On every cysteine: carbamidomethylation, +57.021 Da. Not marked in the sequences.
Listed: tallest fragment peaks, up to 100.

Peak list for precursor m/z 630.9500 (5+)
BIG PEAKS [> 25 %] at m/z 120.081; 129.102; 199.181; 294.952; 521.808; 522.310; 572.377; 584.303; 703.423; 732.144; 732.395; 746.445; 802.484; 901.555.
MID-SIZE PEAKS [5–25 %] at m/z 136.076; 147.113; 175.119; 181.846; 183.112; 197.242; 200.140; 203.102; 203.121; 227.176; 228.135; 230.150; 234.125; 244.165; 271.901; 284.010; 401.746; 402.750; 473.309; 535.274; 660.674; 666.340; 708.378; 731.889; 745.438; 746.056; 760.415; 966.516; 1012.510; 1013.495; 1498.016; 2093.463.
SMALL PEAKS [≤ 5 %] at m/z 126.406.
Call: ILNDDTALKEYKIDEKNFVVVMVTKPK, probability 90%
Modified residues: none
Monoisotopic mass: 3149.7046 Da
Error: +2.9 ppm
Intensity explained: 42%
Backbone bonds with an ion: 8 of 26
Protein's organism: Homo sapiens
Observed mass: 3149.714 Da
Residues whose order the peaks leave open: N3-V19, T24-K25
Assignments: y1 = 147.113, y2 = 244.165, y4 = 473.309, y5 = 572.377, y6 = 703.423, y7 = 802.484, y7++ = 401.746, y8 = 901.555, b2 = 227.176, y1-H2O = 129.102, b9-H2O = 966.516, a2 = 199.181, immonium F = 120.081, immonium Y = 136.076

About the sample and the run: Species sampled: Homo sapiens. Peptides were produced with trypsin as the protease. The technique used to fragment the peptides was HCD.